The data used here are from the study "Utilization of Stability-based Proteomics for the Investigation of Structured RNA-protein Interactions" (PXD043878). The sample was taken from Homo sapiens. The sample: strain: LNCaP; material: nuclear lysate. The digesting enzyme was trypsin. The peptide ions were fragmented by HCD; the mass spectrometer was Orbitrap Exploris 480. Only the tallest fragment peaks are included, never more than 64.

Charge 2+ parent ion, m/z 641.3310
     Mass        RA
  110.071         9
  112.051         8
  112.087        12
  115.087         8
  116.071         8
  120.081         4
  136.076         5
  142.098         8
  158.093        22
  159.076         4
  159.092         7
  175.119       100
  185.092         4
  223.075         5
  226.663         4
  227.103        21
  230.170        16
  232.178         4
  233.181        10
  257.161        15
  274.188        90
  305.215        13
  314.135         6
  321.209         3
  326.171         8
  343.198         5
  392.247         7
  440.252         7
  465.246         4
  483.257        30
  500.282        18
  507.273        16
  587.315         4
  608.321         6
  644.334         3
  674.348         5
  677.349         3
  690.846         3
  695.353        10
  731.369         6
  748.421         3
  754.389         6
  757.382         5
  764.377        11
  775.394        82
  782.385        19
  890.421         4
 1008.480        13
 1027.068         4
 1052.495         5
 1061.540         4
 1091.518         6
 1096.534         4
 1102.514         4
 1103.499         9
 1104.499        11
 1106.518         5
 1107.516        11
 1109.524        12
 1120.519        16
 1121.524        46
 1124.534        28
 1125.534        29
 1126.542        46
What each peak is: 175.12 is y1, 274.19 is y2, 500.28 is y4, 587.32 is y5, 674.35 is y6, 775.39 is y7, 890.42 is y8, 392.25 is b1, 507.27 is b2, 608.32 is b3, 695.35 is b4, 782.39 is b5, 1008.48 is b7, 158.09 is y1-NH3, 257.16 is y2-NH3, 483.26 is y4-NH3, 757.38 is y7-H2O, 677.35 is b4-H2O, 764.38 is b5-H2O, 754.39 is a5, 185.09 is int SP, 227.10 is int PE, 314.14 is int SPE, 326.17 is int PEV, 112.09 is imm R-NH3, 305.22 is cleaved tag
Peptide call: (+304.21)-SDTSSPEVR 0.99
Elemental formula: C46[13C]7H89N13[15N]2O21; Error: -4.6 ppm; Matched intensity: 58%; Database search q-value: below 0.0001; Protein: Serine/arginine repetitive matrix protein 2 (SRRM2, Q9UQ35); Protein positions: 1069-1077; Measured neutral mass: 1280.647 Da; Order not shown by the fragments: P6-E7